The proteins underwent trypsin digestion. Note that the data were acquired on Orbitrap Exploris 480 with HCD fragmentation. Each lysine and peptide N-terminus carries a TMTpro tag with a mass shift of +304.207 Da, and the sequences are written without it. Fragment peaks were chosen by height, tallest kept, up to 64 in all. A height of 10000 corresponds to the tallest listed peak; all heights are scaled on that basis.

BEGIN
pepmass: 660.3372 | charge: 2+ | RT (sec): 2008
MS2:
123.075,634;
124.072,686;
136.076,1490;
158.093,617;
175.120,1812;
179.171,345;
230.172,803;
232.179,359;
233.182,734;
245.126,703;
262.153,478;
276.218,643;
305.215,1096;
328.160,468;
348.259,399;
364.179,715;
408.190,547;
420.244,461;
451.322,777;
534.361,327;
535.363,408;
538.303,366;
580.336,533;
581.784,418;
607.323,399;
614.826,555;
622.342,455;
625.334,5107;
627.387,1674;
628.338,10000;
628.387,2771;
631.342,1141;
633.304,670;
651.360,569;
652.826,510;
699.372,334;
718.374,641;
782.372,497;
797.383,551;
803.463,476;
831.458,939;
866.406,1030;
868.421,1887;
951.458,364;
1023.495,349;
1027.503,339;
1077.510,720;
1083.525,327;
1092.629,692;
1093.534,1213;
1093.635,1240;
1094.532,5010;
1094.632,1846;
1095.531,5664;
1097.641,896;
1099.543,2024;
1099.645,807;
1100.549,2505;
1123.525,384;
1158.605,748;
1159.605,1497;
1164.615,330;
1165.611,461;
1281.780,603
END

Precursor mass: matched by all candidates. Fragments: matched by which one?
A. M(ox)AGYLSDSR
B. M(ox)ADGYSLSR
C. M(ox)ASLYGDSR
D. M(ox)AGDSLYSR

(D)

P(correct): 99%
Fragment ions:
mz,ion
136.076,immonium Y
158.093,y1-NH3
175.120,y1
245.126,y2-NH3
262.153,y2
305.215,intact tag
408.190,y3-NH3
538.303,y4
607.323,y5-H2O
625.334,y5
628.338,precursor-CH4SO 2+
631.342,b4-CH4SO
718.374,b5-CH4SO
782.372,b5
797.383,y7
831.458,b6-CH4SO
868.421,y8